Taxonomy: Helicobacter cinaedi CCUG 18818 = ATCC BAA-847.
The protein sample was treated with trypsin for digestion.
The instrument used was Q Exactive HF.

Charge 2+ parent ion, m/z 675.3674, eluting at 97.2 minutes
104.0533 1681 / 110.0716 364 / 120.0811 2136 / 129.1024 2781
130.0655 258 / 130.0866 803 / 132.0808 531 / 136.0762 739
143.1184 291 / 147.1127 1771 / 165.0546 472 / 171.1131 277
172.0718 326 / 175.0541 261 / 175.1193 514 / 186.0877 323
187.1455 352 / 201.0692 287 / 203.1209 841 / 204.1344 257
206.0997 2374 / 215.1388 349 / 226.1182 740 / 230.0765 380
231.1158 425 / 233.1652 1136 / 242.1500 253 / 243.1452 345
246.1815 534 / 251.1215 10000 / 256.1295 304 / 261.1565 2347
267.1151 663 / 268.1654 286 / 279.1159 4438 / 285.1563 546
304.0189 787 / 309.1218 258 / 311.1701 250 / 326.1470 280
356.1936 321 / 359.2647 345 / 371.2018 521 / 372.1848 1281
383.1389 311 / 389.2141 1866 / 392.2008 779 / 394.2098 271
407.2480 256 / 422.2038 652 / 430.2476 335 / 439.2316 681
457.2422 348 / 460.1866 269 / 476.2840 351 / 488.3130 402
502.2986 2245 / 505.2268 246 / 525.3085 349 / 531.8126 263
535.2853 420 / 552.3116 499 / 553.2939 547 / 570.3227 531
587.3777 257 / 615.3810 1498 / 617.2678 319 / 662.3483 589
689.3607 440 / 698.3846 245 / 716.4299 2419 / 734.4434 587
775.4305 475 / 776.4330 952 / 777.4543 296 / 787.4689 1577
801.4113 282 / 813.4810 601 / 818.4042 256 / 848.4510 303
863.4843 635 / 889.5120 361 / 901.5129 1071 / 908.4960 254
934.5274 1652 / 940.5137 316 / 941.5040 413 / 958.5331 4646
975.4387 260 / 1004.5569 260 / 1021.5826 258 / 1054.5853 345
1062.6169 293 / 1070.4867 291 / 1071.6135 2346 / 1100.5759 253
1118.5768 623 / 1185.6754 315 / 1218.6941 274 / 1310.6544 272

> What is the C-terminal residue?
Lysine [K].

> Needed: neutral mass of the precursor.
M = (m/z − 1.00728) × 2 = 1348.720 Da.

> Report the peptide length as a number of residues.
13 residues long.

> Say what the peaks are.
- y1, 147.1127
- y2, 204.1344
- y3, 261.1565
- y4, 389.2141
- y5, 502.2986
- y6, 615.3810
- y7, 716.4299
- y8, 787.4689
- y9, 901.5129
- y10, 958.5331
- y11, 1071.6135
- y12, 1218.6941
- b2, 279.1159
- b3, 392.2008
- y1-H2O, 129.1024
- y1-NH3, 130.0866
- y3-H2O, 243.1452
- y4-H2O, 371.2018
- y4-NH3, 372.1848
- y10-H2O, 940.5137
- y10-NH3, 941.5040
- y11-NH3, 1054.5853
- a2, 251.1215
- int LG-CO, 143.1184
- int LG, 171.1131
- int GN, 172.0718
- int NA, 186.0877
- int TL-CO, 187.1455
- int TL, 215.1388
- int LQ, 242.1500
- int LGN, 285.1563
- int LGNA, 356.1936
- M immonium, 104.0533
- F immonium, 120.0811

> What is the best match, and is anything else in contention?
MFLGNATLLQGGK, confident, 99%

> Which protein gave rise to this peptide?
ATP phosphoribosyltransferase (HCBAA847_2137, A0AAI8MPF1), residues 244 to 256.